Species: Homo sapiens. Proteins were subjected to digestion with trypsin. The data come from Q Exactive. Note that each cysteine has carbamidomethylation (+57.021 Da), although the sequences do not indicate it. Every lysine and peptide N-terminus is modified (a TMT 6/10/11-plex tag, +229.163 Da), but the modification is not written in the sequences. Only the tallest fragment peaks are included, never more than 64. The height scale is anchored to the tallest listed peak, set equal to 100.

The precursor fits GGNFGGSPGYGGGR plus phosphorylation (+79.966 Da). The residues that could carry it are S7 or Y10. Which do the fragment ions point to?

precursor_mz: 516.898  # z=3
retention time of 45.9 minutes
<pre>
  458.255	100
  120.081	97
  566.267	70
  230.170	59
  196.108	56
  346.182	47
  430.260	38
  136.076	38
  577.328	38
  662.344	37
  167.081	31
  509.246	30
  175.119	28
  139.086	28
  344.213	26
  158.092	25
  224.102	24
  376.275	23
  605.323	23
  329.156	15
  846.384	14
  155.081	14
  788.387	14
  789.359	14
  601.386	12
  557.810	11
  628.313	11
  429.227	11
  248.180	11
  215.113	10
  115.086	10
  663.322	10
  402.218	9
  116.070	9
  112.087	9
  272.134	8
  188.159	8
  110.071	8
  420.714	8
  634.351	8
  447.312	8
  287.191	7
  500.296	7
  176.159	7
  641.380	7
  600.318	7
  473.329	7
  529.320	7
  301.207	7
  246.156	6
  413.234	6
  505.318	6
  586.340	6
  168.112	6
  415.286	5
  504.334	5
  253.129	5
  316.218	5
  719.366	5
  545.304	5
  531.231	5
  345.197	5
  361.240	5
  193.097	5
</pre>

Assigned site S7: GGNFGGS[Phospho]PGYGGGR. Evidence: y5 at 509.246, y6 at 566.267 and y7 at 663.322. Fits S7. Does not fit Y10.

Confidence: 0.99
Interpreted peaks: 112.087 -> R-NH3 immonium; 120.081 -> F immonium; 136.076 -> Y immonium; 155.081 -> internal-PG; 158.092 -> y1-NH3; 175.119 -> y1; 215.113 -> y2-NH3; 230.170 -> whole tag; 272.134 -> y3-NH3; 287.191 -> b1; 316.218 -> a2; 329.156 -> y4-NH3; 344.213 -> b2; 346.182 -> y4; 430.260 -> a3; 458.255 -> b3; 509.246 -> y5; 566.267 -> y6; 577.328 -> a4; 605.323 -> b4; 634.351 -> a5; 662.344 -> b5; 663.322 -> y7; 719.366 -> b6; 788.387 -> b7-H3PO4; 789.359 -> y9-H3PO4; 846.384 -> y10-H3PO4